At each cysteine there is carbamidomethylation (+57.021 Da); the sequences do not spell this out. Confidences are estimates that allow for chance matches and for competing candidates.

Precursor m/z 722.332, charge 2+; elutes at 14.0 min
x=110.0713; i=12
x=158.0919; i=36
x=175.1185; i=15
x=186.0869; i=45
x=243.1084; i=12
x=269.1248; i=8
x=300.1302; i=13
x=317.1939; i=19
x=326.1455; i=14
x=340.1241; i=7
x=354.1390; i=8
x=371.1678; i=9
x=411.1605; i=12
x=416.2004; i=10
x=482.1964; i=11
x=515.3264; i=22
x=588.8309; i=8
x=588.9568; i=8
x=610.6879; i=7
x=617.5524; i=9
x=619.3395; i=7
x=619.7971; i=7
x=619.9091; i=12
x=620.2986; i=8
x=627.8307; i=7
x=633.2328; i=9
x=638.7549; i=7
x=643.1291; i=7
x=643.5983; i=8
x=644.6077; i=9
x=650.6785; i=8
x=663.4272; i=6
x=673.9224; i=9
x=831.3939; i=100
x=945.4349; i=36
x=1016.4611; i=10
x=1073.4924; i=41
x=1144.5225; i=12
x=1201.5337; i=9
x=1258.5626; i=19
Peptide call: NAGGAGANPNSTDAAR
Probability: 99%
PTMs: none
Molecular formula: C55H90N22O24
Monoisotopic mass: 1442.6498 Da
Matched intensity: 70%
Bonds covered: 10 of 15
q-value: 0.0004
Neutral mass: 1442.649 Da
Order taken from the database: N1-A2, P9-N10, S11-D13
Annotation: 175.1185 y1 | 317.1939 y3 | 620.2986 y6 | 831.3939 y8 | 416.2004 y8²⁺ | 945.4349 y9 | 1016.4611 y10 | 1073.4924 y11 | 1144.5225 y12 | 1258.5626 y14 | 186.0869 b2 | 243.1084 b3 | 300.1302 b4 | 371.1678 b5 | 354.1390 b5-NH3 | 411.1605 b6-NH3 | 482.1964 b7-NH3 | 158.0919 a2 | 326.1455 int NPN

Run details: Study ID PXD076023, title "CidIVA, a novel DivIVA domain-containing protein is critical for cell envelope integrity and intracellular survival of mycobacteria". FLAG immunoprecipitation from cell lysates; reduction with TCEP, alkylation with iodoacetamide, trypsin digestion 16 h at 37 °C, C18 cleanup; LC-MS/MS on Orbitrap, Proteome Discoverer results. Sample conditions: organism: Mycobacterium smegmatis; material: cell lysate immunoprecipitate; treatment: anti-FLAG pull-down; time: 12 h growth. The enzyme used for digestion was trypsin. Spectra were acquired by HCD fragmentation; the instrument was orbitrap.